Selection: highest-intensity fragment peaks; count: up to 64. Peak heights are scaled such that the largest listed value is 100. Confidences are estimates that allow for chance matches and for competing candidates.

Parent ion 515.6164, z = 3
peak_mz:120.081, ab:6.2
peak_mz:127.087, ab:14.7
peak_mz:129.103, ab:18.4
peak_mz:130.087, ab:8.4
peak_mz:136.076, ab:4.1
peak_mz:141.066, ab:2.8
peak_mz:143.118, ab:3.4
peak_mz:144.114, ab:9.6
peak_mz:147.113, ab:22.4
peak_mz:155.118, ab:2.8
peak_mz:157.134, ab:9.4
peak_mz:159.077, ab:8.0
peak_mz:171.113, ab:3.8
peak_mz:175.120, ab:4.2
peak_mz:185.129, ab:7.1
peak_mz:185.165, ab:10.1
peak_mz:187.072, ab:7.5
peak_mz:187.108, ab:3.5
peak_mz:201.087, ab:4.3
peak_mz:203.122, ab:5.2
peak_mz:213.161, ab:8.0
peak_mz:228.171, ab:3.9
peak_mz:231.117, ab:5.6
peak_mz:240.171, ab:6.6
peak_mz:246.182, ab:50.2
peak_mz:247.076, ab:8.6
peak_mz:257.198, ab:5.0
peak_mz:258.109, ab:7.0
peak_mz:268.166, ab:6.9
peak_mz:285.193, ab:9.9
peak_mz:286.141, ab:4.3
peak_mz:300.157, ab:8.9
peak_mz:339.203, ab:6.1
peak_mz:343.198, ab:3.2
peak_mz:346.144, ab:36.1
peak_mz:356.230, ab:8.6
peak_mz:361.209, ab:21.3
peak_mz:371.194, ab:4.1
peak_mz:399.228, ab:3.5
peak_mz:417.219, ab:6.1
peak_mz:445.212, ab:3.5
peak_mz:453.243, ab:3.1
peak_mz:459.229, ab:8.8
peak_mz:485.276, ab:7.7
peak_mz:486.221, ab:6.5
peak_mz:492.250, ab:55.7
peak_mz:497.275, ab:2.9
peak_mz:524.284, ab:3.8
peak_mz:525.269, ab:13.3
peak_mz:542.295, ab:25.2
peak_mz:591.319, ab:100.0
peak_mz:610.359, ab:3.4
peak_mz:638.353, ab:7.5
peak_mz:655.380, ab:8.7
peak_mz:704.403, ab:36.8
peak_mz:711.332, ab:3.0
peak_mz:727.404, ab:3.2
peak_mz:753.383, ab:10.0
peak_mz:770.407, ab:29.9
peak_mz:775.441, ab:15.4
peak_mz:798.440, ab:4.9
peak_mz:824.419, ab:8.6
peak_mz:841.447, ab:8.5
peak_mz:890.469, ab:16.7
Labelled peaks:
147.113,y1 +K
246.182,y2 +V
361.209,y3 +D
492.250,y4 +M
591.319,y5 +V
704.403,y6 +L
775.441,y7 +A
890.469,y8 +D
285.193,b2 +[+43.0058]-KL
356.230,b3 +A
485.276,b4 +E
542.295,b5 +G
655.380,b6 +L
770.407,b7 +D
841.447,b8 +A
129.103,y1-18
130.087,y1-17
228.171,y2-18
343.198,y3-18
268.166,b2-17
339.203,b3-17
524.284,b5-18
525.269,b5-17
638.353,b6-17
753.383,b7-17
824.419,b8-17
144.114,a1
257.198,a2
143.118,internal GL-28
157.134,internal LA-28
159.077,internal EG-28
171.113,internal GL
185.129,internal LA
185.165,internal LV-28
187.072,internal EG
201.087,internal AE
203.122,internal VM-28
213.161,internal LV
231.117,internal VM
247.076,internal MD
258.109,internal AEG
286.141,internal GLD
300.157,internal EGL
346.144,internal VMD
371.194,internal LAEG
399.228,internal DALV
445.212,internal VMDV
459.229,internal LVMD
ID: [+43.0058]-KLAEGLDALVMDVK 60%; else K[+43.0058]LAEGLDALVMDVK 30%
Localization is not certain.
Neutral mass: 1543.827 Da

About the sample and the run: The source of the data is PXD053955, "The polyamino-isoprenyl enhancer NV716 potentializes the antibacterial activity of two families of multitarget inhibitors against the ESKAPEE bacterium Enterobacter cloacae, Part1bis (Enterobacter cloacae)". Sampled organism(s): Enterobacter cloacae. Sample details: strain: ATCC 23355; material: cell lysate; extract: streptavidin enrichment of click-labelled proteins. Digestion was done with trypsin. Data acquired on Q Exactive Plus. Fragments with a clear isotope pattern were recalculated as singly charged ions.